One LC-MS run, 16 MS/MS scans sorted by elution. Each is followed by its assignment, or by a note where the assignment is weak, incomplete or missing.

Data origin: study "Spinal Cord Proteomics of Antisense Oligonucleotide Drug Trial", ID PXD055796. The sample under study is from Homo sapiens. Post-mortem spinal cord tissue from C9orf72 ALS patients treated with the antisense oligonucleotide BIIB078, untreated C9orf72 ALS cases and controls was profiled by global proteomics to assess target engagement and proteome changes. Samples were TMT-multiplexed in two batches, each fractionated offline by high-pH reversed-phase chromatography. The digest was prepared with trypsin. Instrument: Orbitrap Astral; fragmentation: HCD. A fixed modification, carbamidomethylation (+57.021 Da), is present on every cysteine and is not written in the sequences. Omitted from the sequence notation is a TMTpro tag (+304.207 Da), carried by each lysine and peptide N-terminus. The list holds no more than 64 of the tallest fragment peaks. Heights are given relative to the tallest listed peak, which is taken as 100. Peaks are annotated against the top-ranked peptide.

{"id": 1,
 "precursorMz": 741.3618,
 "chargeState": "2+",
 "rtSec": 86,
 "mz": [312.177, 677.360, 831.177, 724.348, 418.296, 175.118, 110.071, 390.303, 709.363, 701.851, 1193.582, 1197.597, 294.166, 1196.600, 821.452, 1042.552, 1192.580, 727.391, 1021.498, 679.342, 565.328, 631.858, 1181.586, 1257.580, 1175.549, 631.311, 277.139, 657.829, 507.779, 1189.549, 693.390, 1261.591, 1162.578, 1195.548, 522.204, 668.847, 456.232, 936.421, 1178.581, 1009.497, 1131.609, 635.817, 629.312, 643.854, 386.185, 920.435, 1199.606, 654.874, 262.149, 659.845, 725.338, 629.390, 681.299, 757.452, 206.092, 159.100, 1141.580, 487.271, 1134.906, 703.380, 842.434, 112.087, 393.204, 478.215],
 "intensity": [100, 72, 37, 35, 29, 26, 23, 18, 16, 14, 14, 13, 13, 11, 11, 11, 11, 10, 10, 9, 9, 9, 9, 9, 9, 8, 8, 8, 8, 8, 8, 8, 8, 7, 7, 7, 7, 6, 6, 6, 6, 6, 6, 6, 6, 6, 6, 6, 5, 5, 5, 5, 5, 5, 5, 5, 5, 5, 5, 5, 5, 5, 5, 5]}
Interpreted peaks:
y1	175.118
y2	312.177
b1	418.296
b2	565.328
b3	693.390
b4	821.452
y2-H2O	294.166
b3-CH4SO	629.390
b4-CH4SO	757.452
a1	390.303
precursor-CH4SO²⁺	709.363
Imm-H	110.071
Imm-R-NH3	112.087
Possible peptides:
- IM(+15.99)QQM(+15.99)SDHR: very high
Modifications: oxidation on M2 and oxidation on M5 | Calculated mass: 1480.7087 Da | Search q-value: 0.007 | Protein match: N(G),N(G)-dimethylarginine dimethylaminohydrolase 1 (DDAH1, O94760) | Location: 200-208

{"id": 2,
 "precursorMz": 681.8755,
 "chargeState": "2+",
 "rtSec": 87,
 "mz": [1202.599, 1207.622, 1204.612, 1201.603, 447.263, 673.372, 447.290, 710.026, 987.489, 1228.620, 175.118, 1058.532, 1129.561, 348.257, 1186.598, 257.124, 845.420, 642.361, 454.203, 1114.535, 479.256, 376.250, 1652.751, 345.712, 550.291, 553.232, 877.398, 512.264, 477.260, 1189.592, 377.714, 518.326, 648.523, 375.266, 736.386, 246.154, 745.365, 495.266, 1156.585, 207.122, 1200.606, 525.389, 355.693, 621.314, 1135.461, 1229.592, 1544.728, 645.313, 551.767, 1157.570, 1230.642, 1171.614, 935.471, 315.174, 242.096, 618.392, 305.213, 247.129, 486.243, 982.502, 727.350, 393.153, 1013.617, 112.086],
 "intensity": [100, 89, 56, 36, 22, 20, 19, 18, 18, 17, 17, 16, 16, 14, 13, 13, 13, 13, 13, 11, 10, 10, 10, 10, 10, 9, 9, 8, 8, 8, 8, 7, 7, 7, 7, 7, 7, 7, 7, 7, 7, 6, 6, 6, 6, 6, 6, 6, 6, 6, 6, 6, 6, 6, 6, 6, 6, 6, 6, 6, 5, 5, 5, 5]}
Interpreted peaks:
y1	175.118
y2	246.154
y10	845.420
y12	987.489
b1	376.250
b2	447.290
b3	518.326
y9-NH3	727.350
b12-NH3	1171.614
a1	348.257
precursor-NH3²⁺	673.372
Imm-R-NH3	112.086
whole tag	305.213
Possible peptides:
- AAATAGGQGGAAR: high
Modifications: only the fixed ones | Calculated mass: 1361.7336 Da | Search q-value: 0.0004 | Protein match: Tubby protein homolog (TUB, P50607) | Location: 112-124

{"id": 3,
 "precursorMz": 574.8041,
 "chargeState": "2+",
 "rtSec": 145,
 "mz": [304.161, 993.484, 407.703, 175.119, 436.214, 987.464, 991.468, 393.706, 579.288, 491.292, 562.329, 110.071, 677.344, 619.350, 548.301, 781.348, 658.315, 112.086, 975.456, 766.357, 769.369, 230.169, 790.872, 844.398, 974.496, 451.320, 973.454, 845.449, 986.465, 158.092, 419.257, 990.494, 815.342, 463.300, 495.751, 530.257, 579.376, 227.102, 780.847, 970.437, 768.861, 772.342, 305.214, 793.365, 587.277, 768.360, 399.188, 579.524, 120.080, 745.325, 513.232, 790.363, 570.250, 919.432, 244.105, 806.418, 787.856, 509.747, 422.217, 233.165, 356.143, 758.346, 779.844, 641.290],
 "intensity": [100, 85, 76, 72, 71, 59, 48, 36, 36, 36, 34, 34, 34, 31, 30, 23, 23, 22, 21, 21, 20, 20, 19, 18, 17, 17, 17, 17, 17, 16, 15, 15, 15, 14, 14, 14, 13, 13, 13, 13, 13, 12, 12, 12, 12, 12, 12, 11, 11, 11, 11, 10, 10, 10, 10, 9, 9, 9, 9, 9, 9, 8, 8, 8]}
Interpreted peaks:
y1	175.119
y2	304.161
y4	530.257
y5	587.277
y6	658.315
b1	491.292
b2	562.329
b3	619.350
b5	845.449
b6	974.496
y1-NH3	158.092
y4-NH3	513.232
y5-NH3	570.250
y6-NH3	641.290
a1	463.300
int(PEE)	356.143
Imm-R-NH3	112.086
whole tag	305.214
Possible peptides:
- WAGPEER: very high
Modifications: only the fixed ones | Calculated mass: 1147.5947 Da | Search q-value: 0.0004 | Protein match: GTPase IMAP family member 1 (GIMAP1, Q8WWP7) | Location: 233-239

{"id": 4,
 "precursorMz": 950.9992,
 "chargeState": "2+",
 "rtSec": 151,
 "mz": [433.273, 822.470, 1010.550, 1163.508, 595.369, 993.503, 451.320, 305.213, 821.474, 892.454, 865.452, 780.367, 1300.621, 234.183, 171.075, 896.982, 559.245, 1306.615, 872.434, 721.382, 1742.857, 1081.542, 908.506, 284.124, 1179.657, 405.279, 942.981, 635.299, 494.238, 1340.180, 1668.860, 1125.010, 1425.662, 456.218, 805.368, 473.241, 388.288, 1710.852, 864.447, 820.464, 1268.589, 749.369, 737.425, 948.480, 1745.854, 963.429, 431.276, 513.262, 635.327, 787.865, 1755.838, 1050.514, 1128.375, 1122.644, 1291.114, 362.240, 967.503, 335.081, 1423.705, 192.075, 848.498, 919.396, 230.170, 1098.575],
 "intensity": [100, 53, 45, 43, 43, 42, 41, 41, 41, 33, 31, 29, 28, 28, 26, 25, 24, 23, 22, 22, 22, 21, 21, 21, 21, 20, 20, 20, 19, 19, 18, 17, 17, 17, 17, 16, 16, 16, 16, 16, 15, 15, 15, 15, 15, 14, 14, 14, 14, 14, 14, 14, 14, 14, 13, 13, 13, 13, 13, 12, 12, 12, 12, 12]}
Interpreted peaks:
y1	451.320
y3	595.369
y5	821.474
y6	908.506
y8	1122.644
y9	1179.657
b1	433.273
b5	892.454
b6	993.503
b9	1306.615
a1	405.279
int(PEG)	284.124
whole tag	305.213
Possible peptides:
- QCEGITSPEGSK: very high
Modifications: only the fixed ones | Calculated mass: 1899.9857 Da | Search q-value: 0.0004 | Protein match: Protein phosphatase methylesterase 1 (PPME1, Q9Y570) | Location: 237-248

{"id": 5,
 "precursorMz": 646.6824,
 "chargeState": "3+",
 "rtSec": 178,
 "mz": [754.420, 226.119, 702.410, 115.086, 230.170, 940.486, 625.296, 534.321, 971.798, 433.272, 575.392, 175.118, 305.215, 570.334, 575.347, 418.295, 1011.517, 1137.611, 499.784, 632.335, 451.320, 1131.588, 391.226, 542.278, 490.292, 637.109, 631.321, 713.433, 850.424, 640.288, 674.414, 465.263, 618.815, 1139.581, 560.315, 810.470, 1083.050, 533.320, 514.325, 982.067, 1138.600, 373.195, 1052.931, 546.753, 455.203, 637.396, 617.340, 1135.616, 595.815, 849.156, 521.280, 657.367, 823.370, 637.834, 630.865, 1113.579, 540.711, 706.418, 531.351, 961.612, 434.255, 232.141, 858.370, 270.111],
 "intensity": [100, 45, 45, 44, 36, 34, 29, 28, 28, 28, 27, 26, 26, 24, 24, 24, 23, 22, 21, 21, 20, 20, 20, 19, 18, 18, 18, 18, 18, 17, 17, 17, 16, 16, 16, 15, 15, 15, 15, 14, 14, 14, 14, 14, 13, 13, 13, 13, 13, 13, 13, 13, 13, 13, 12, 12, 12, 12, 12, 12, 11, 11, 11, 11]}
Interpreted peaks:
y1	175.118
y6	570.334
y7	657.367
y8	754.420
y10	940.486
y11	1011.517
y12	1139.581
y13²⁺	618.815
b2	433.272
b3	534.321
b5	702.410
a5	674.414
whole tag	305.215
Possible peptides:
- GATPAPQAGEPSPGLGAR: very high
Modifications: only the fixed ones | Calculated mass: 1937.0291 Da | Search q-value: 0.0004 | Protein match: Reticulon-1 (RTN1, Q16799) | Location: 37-54

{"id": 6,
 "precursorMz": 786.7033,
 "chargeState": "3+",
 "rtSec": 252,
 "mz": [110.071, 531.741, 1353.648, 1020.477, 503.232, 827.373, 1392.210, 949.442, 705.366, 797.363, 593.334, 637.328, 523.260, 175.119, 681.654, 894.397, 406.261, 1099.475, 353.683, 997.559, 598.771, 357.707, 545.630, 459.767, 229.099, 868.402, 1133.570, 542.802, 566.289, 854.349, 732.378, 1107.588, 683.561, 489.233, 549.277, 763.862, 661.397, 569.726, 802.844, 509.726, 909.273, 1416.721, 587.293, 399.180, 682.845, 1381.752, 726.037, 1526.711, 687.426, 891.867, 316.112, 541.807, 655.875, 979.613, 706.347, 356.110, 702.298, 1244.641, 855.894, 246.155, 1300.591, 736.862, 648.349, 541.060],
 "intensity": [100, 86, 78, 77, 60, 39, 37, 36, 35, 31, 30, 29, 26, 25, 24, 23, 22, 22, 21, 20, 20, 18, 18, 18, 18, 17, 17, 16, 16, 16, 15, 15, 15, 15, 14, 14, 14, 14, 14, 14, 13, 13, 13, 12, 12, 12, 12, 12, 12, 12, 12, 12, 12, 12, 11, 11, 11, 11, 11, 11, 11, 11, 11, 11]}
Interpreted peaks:
y1	175.119
y4	549.277
y5	648.349
y6	705.366
y8	949.442
y9	1020.477
y10	1133.570
y12	1353.648
b1	406.261
b2	566.289
b3	637.328
b4	797.363
b5	868.402
b6²⁺	503.232
b7²⁺	531.741
b12²⁺	827.373
b13²⁺	855.894
y13-H2O²⁺	736.862
int(AED)	316.112
Imm-H	110.071
Possible peptides:
- TCACAHGYLAEDGVTCLR: very high
Modifications: only the fixed ones | Calculated mass: 2357.0887 Da | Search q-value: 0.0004 | Protein match: Low-density lipoprotein receptor-related protein 1B (LRP1B, Q9NZR2) | Location: 2167-2184

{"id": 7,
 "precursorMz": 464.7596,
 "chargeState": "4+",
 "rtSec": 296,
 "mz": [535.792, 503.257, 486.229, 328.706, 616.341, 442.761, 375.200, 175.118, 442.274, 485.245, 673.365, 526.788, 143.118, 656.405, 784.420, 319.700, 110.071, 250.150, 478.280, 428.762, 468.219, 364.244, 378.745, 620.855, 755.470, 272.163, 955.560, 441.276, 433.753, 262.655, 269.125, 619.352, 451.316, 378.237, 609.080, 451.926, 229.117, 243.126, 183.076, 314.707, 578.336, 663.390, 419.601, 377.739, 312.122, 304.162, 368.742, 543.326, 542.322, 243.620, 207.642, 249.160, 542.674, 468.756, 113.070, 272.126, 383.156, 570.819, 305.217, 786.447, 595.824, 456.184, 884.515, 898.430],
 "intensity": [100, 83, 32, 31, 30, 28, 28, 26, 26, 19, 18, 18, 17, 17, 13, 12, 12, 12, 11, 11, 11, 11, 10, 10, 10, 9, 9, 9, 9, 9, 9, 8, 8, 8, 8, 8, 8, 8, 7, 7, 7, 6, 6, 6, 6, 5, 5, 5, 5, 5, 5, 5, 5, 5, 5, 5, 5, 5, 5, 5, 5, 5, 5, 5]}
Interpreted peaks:
y1	175.118
y2	304.162
y3	375.200
y4	503.257
y5	616.341
y6	673.365
y7	786.447
b1	442.274
b2	543.326
b2²⁺	272.163
b3	656.405
b3²⁺	328.706
b4	755.470
b4²⁺	378.237
b5	884.515
b5²⁺	442.761
b6	955.560
b6²⁺	478.280
b7²⁺	535.792
b9²⁺	620.855
y4-H2O	485.245
y4-NH3	486.229
y4-H2O²⁺	243.126
y4-NH3²⁺	243.620
b3-H2O²⁺	319.700
b5-H2O²⁺	433.753
b7-H2O²⁺	526.788
int(VE)	229.117
Imm-H	110.071
Possible peptides:
- HTLVEADIGIQAER: very high
Modifications: only the fixed ones | Calculated mass: 1855.0124 Da | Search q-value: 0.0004 | Protein match: Spectrin beta chain, non-erythrocytic 1 (SPTBN1, Q01082) | Location: 570-583

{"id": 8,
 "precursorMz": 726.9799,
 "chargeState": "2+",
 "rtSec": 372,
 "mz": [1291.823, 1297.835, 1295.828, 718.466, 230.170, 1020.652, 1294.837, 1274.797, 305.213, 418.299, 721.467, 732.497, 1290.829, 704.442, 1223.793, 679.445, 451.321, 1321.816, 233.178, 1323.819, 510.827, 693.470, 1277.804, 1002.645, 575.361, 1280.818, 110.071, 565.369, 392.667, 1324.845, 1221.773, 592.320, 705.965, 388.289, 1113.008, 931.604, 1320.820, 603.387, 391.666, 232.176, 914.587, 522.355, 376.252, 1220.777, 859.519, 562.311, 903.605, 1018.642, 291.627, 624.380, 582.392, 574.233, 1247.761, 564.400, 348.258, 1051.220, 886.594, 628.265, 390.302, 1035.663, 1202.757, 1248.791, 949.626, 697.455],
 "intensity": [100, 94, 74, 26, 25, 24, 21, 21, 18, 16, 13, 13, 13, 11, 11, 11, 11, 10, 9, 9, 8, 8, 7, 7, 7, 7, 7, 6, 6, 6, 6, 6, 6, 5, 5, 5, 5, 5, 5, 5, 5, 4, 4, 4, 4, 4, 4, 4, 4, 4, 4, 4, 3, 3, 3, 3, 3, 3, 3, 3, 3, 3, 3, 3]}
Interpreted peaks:
y1	451.321
y2	522.355
y4	732.497
y6	1035.663
b1	418.299
b2	565.369
b3	721.467
b5	931.604
b6	1002.645
y6-NH3	1018.642
b3-NH3	704.442
b5-NH3	914.587
a1	390.302
a3	693.470
a5	903.605
precursor-NH3²⁺	718.466
whole tag	305.213
Possible peptides:
- LFRPLAK: very high
Modifications: only the fixed ones | Calculated mass: 1451.9474 Da | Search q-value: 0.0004 | Protein match: Ceramide synthase 1 (CERS1, P27544) | Location: 81-87

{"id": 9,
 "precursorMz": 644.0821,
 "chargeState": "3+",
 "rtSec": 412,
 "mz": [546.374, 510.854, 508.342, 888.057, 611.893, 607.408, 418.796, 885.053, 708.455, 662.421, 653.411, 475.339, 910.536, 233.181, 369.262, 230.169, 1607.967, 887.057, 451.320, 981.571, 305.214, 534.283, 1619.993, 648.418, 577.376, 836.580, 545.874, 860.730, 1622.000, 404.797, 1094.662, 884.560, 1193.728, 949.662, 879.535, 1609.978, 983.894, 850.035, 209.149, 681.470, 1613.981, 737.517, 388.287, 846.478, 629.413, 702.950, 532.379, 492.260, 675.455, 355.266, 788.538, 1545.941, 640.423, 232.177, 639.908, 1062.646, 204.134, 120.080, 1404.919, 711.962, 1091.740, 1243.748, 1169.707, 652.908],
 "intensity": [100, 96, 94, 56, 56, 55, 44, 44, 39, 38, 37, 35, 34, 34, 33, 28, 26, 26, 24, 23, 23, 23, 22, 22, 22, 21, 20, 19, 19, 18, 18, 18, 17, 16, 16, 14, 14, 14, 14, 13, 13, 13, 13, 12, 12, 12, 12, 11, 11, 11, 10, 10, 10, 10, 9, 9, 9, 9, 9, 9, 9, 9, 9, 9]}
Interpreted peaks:
y1	451.320
y2	508.342
y3	607.408
y4	708.455
y6	910.536
y7	981.571
y8	1094.662
y9	1193.728
b1	737.517
b1²⁺	369.262
b2	836.580
b2²⁺	418.796
b3	949.662
b3²⁺	475.339
b4²⁺	510.854
b5	1091.740
b5²⁺	546.374
b6²⁺	611.893
b7²⁺	662.421
b8²⁺	711.962
b7-H2O²⁺	653.411
b8-H2O²⁺	702.950
whole tag	305.214
Possible peptides:
- KVIAAMTVGK: very high
Modifications: only the fixed ones | Calculated mass: 1929.2267 Da | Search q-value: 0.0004 | Protein match: AP-2 complex subunit beta (AP2B1, P63010) | Location: 36-45

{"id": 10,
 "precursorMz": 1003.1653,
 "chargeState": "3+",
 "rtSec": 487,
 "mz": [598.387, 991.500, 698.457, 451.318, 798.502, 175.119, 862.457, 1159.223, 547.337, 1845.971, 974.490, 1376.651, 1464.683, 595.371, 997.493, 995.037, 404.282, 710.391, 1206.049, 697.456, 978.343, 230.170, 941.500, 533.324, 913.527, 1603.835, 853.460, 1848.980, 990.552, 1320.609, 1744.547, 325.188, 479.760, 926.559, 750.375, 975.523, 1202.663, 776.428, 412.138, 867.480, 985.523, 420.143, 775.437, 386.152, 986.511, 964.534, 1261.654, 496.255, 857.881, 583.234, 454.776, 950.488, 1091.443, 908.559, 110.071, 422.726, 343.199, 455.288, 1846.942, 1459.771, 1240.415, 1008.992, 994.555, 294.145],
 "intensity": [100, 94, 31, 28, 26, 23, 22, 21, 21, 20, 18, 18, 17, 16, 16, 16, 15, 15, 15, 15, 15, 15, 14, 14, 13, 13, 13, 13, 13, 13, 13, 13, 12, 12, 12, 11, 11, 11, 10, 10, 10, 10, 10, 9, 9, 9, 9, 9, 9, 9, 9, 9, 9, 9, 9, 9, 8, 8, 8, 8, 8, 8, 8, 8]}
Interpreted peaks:
y1	451.318
y2	598.387
y3	697.456
y4	798.502
y5	926.559
y16²⁺	1008.992
b1	404.282
b2	533.324
b5	862.457
b6	991.500
b10	1376.651
y5-H2O²⁺	454.776
precursor-NH3³⁺	997.493
int(LQT-H2O)	325.188
int(LQT)	343.199
Possible peptides:
- VEQNSEPCAGSSSESDLQTVFK: very high
Modifications: only the fixed ones | Calculated mass: 3006.4737 Da | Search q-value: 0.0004 | Protein match: Putative E3 ubiquitin-protein ligase UBR7 (UBR7, Q8N806) | Location: 253-274

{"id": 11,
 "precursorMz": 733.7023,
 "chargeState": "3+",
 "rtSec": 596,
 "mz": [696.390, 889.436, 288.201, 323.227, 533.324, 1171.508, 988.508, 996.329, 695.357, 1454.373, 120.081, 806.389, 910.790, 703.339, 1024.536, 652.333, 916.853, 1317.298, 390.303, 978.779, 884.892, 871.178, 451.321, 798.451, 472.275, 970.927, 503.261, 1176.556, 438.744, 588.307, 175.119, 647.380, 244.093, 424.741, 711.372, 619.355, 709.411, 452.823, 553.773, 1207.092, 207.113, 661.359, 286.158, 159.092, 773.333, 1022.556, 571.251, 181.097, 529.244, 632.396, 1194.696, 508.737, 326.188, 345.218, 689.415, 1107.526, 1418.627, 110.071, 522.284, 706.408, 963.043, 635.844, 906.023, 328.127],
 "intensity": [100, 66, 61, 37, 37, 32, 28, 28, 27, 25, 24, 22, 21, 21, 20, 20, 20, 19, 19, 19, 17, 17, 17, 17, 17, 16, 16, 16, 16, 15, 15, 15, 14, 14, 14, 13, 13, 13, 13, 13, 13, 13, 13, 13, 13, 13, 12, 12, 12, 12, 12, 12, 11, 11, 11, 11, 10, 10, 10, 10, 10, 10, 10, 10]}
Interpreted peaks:
y1	175.119
y2	288.201
y5	588.307
y6	703.339
y8	889.436
y9	988.508
y11	1176.556
b3	696.390
a1	390.303
Possible peptides:
- LYDPTEGMVSVDGQDIR: high
Modifications: only the fixed ones | Calculated mass: 2198.0850 Da | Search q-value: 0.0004 | Protein match: ATP-dependent translocase ABCB1 (ABCB1, P08183) | Location: 443-459

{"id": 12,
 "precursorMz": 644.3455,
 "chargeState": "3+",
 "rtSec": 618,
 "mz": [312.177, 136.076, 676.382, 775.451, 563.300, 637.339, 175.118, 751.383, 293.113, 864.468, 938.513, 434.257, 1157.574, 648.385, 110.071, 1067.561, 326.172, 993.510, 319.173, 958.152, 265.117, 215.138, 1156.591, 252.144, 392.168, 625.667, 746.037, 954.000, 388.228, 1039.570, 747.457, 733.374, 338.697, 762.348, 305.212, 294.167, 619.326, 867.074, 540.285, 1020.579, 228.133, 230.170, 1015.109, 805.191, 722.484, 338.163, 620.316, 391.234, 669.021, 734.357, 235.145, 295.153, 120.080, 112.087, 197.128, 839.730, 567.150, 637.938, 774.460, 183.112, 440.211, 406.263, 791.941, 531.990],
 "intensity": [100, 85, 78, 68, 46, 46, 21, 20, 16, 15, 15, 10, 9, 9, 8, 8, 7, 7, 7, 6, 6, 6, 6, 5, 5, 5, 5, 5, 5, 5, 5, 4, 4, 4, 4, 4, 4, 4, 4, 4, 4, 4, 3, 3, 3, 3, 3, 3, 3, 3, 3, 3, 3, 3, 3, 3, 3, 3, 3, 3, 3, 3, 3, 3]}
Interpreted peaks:
y1	175.118
y2	312.177
y4	540.285
y5	637.339
y5²⁺	319.173
y6	751.383
y7	864.468
y8	993.510
b1	434.257
b2	563.300
b3	676.382
b4	775.451
b5	938.513
b6	1067.561
y2-H2O	294.167
y2-NH3	295.153
y5-H2O	619.326
y5-NH3	620.316
y6-H2O	733.374
y6-NH3	734.357
a1	406.263
a3	648.385
a4	747.457
int(LN)	228.133
int(YE-CO)	265.117
int(YE)	293.113
int(PLD)	326.172
int(NPLD)	440.211
Imm-H	110.071
Imm-R-NH3	112.087
Imm-Y	136.076
whole tag	305.212
Possible peptides:
- EELVYELNPLDHR: very high
Modifications: only the fixed ones | Calculated mass: 1930.0121 Da | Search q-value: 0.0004

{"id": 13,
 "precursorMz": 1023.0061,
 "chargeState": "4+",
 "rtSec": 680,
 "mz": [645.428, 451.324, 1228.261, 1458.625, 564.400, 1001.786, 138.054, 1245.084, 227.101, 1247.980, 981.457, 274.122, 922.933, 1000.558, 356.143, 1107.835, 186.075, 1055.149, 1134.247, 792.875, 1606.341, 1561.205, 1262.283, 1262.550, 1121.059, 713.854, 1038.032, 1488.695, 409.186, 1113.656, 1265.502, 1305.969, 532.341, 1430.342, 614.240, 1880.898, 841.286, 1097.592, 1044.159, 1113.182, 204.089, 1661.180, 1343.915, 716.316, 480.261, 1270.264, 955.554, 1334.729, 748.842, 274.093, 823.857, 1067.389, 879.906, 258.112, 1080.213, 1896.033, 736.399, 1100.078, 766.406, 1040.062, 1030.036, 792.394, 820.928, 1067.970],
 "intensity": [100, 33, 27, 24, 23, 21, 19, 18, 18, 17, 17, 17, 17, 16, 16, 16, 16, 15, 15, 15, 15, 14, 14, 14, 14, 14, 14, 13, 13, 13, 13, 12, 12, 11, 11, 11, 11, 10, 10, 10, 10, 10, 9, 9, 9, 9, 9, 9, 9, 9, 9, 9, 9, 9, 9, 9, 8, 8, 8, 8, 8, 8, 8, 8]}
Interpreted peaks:
y1	451.324
y2	564.400
y5	955.554
y8	1334.729
y22²⁺	1488.695
b2	532.341
b3	645.428
b6	1000.558
b7	1113.656
y16-NH3²⁺	1121.059
int(PEE)	356.143
Possible peptides:
- NILPEEICNAEEDDDSNLEHLHLENNYIK: high
Modifications: only the fixed ones | Calculated mass: 4087.9930 Da | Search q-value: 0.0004 | Protein match: Extracellular matrix protein 2 (ECM2, O94769) | Location: 645-673

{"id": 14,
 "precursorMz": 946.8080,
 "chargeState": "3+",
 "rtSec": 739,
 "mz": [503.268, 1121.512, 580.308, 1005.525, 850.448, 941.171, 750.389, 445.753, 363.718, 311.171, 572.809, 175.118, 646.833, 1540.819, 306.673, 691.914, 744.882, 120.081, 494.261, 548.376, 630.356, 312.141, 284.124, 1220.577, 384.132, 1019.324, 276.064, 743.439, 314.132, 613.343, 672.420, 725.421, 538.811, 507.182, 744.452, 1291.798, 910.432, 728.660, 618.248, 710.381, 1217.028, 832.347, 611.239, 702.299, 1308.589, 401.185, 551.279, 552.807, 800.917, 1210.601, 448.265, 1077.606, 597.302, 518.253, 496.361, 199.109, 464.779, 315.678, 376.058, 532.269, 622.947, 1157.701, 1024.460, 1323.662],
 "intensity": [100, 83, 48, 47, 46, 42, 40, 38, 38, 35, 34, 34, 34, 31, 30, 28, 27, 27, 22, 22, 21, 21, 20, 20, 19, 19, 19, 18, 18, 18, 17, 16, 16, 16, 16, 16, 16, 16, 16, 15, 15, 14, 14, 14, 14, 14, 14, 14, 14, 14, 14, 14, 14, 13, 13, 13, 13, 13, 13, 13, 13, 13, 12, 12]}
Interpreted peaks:
y1	175.118
y4	532.269
y8	1024.460
y9	1121.512
y10	1220.577
b3	630.356
b3²⁺	315.678
b4	743.439
b5²⁺	445.753
b6	1005.525
b6²⁺	503.268
b7²⁺	552.807
b3-H2O²⁺	306.673
b4-H2O	725.421
b6-H2O²⁺	494.261
b11-H2O²⁺	750.389
b12-H2O²⁺	800.917
b13-H2O²⁺	850.448
b21-H2O²⁺	1323.662
Imm-F	120.081
Possible peptides:
- HSTIFDVGENLTVPDEFTVEER: high
Modifications: only the fixed ones | Calculated mass: 2837.4044 Da | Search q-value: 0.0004 | Protein match: Mitochondrial adenyl nucleotide antiporter SLC25A25 (SLC25A25, Q6KCM7) | Location: 160-181

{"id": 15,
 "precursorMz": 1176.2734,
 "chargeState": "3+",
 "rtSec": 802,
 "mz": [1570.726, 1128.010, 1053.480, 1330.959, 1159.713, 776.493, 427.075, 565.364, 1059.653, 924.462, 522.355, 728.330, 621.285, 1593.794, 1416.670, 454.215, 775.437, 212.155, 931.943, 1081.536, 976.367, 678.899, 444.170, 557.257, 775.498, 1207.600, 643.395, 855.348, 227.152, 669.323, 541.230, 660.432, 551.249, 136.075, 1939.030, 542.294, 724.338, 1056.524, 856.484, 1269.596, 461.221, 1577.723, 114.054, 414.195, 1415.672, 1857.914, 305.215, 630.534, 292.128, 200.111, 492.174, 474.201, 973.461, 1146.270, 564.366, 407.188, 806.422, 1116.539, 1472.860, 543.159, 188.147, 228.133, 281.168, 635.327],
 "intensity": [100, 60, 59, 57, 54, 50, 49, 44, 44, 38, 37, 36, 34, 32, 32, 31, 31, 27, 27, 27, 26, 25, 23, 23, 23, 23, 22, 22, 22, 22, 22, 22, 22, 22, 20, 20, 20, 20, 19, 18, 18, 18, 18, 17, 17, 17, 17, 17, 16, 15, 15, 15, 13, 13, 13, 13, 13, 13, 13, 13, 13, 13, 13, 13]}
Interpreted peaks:
y2	565.364
y4	775.498
y8	1159.713
y11	1472.860
b5	924.462
b10	1415.672
y3-H2O	660.432
y14-H2O²⁺	856.484
b8-H2O	1269.596
b12-H2O	1593.794
whole tag	305.215
Possible peptides:
- VEFDEEFSGAPVEGAGEEALTPSVPINK: low

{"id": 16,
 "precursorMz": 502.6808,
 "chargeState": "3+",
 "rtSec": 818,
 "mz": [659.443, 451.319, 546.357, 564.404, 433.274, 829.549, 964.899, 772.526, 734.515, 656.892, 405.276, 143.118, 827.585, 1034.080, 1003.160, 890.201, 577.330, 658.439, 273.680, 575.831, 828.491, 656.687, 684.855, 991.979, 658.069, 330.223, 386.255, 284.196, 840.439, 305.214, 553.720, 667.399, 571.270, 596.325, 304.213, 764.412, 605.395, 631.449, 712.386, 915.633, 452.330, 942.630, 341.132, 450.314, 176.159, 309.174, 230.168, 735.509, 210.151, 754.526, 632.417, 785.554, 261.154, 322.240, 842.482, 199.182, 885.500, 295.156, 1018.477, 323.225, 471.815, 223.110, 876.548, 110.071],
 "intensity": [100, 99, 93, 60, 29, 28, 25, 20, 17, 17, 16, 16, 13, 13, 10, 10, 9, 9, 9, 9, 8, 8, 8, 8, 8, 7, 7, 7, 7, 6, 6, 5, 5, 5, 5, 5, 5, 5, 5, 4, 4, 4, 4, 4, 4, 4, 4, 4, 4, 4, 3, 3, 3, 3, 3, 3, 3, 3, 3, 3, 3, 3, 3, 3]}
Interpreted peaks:
y1	451.319
y2	564.404
y4	734.515
b1	433.274
b2	546.357
b3	659.443
b4	772.526
b5	829.549
b6	942.630
a1	405.276
a3	631.449
int(LIG)	284.196
whole tag	305.214
Possible peptides:
- QLLIGLLK: very high
Modifications: only the fixed ones | Calculated mass: 1505.0202 Da | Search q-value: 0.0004 | Protein match: Syndetin (VPS50, Q96JG6) | Location: 165-172